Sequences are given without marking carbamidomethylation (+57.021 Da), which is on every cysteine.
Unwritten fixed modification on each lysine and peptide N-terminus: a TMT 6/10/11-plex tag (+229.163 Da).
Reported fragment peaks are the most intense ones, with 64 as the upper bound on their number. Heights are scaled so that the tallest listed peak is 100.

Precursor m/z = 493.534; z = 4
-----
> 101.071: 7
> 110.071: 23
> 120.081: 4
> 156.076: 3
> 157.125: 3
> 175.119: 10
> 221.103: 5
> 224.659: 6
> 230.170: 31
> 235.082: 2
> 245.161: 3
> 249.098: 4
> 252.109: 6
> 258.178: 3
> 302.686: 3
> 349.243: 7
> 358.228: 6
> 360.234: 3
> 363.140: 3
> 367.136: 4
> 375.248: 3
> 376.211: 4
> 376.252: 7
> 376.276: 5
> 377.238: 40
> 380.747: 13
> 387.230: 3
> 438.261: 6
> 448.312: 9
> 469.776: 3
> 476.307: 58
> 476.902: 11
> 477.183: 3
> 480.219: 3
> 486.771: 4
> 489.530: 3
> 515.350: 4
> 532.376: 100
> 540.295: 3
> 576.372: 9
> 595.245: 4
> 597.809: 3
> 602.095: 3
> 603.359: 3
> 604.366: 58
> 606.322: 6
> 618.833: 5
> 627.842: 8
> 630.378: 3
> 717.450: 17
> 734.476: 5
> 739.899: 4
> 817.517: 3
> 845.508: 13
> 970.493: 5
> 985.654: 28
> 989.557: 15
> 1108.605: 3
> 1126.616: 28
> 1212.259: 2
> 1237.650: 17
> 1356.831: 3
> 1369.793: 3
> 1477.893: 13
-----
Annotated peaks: 101.071 (imm. Q); 110.071 (imm. H); 120.081 (imm. F); 175.119 (y1); 230.170 (tag ion); 252.109 (int HN); 258.178 (y2-NH3 2+); 349.243 (a1); 367.136 (int HND); 376.211 (y7 3+); 377.238 (b1); 380.747 (y4 2+); 438.261 (y5 2+); 448.312 (a2); 476.307 (b2); 480.219 (int HNDI); 486.771 (y6-NH3 2+); 515.350 (y2-NH3); 532.376 (y2); 540.295 (b7-NH3 2+); 576.372 (a3); 597.809 (b8-NH3 2+); 604.366 (b3); 606.322 (b8 2+); 618.833 (y8-H2O 2+); 627.842 (y8 2+); 630.378 (y3-NH3); 717.450 (b4); 739.899 (y10-NH3 2+); 817.517 (a5); 845.508 (b5); 989.557 (y6); 1108.605 (y7-H2O); 1126.616 (y7); 1237.650 (y8-NH3)
ID: FVQLQHNDIDKR (near certain, 99%)
Mods: only the fixed ones | Molecular formula: C82[13C]8H145N23[15N]2O24 | Calculated monoisotopic mass: 1970.1103 Da | Bond coverage: 10 of 11 | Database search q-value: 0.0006 | Organism: Mus musculus | Order taken from the database: I9-D10

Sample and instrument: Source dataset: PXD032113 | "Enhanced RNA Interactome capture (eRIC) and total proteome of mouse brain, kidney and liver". The material is from Mus musculus. Ex vivo enhanced RNA interactome capture (eRIC) was used to define the RNA-bound proteomes of mouse brain, kidney and liver, comparing UV-crosslinked organ cryosections with non-crosslinked controls and with the total proteome input. The sample: strain: C57BL/6J; genotype: wild type. Protease: trypsin. Acquired on Orbitrap Fusion Lumos.